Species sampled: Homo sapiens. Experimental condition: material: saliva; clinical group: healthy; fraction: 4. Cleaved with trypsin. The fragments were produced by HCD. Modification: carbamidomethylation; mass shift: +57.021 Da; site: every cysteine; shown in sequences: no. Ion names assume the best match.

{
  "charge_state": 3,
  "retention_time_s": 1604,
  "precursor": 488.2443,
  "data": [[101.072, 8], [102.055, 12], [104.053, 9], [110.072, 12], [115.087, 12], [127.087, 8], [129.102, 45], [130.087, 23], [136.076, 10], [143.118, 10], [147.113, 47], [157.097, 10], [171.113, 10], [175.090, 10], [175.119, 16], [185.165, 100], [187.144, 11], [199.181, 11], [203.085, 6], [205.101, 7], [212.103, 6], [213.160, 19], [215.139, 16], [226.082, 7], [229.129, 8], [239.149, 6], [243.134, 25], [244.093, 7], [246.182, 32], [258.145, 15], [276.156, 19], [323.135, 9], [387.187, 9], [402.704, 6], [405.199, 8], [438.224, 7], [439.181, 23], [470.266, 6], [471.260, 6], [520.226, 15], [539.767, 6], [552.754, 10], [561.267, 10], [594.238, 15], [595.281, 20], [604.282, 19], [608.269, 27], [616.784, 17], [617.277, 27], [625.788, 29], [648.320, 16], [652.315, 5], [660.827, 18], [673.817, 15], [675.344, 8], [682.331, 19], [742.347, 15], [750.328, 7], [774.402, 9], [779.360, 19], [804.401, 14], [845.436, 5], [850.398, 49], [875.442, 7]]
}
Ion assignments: 147.11 (y1 +K), 276.16 (y2 +E), 405.20 (y3 +E), 520.23 (y4 +D), 648.32 (y5 +K), 779.36 (y6 +M), 850.40 (y7 +A), 561.27 (y9^2+ +N(+0.98)R), 625.79 (y10^2+ +E), 682.33 (y11^2+ +I), 213.16 (b2 +VI), 129.10 (y1-H2O), 130.09 (y1-NH3), 258.15 (y2-H2O), 387.19 (y3-H2O), 552.75 (y9-NH3^2+), 616.78 (y10-H2O^2+), 617.28 (y10-NH3^2+), 673.82 (y11-NH3^2+), 185.17 (a2), 175.09 (int AM-CO), 203.09 (int AM), 215.14 (int IE-CO), 243.13 (int IE), 102.06 (imm. E), 104.05 (imm. M)
Leading candidate: VIEN(+0.98)RAMKDEEK [95%]
Modified residues: deamidation on N4; Monoisotopic mass: 1461.7133 Da; Share of listed intensity explained: 58%